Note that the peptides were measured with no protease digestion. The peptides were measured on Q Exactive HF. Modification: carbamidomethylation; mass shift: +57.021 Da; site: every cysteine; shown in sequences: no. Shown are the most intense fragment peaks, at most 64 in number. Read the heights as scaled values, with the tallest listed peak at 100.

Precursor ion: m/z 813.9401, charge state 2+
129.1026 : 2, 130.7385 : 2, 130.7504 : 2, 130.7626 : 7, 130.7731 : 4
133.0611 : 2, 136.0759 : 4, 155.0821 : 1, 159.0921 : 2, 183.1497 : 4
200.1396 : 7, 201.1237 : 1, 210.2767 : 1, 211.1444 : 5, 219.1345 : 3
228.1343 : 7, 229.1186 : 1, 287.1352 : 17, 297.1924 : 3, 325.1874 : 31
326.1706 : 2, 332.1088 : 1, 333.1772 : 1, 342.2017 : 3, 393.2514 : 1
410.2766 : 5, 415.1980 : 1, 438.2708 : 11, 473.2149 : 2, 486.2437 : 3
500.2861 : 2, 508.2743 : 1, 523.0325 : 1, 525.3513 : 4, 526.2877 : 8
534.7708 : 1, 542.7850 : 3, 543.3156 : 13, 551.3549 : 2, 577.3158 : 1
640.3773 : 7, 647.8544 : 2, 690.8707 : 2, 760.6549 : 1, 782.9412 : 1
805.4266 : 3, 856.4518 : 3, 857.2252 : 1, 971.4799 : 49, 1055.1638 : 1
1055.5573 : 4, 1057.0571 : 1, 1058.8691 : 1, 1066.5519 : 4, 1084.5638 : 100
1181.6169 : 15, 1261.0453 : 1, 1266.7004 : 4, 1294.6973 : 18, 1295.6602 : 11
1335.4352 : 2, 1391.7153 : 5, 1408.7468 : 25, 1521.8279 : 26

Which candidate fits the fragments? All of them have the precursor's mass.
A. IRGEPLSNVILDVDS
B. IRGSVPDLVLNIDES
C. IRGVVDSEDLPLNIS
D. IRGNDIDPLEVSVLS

Option C.

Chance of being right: 85%
Other possibilities: IRGVVDSEDIPLNLS (confidence 15%)
Annotated peaks for the first candidate: [(183.15, "LP-CO internal"), (200.14, "LN-CO internal"), (201.12, "y2-H2O"), (211.14, "LP internal"), (219.13, "y2"), (228.13, "LN internal"), (229.12, "DL internal"), (325.19, "PLN internal"), (326.17, "DLP internal"), (332.11, "DSE internal"), (333.18, "y3"), (438.27, "LPLN internal"), (486.24, "b9 2+"), (525.35, "b5"), (526.29, "y5-NH3"), (542.79, "b10 2+"), (543.32, "y5"), (640.38, "b6"), (647.85, "b12 2+"), (805.43, "precursor-NH3 2+"), (856.45, "b8"), (971.48, "b9"), (1066.55, "b10-H2O"), (1084.56, "b10"), (1181.62, "b11"), (1266.70, "a12"), (1294.70, "b12"), (1391.72, "b13-NH3"), (1408.75, "b13"), (1521.83, "b14")]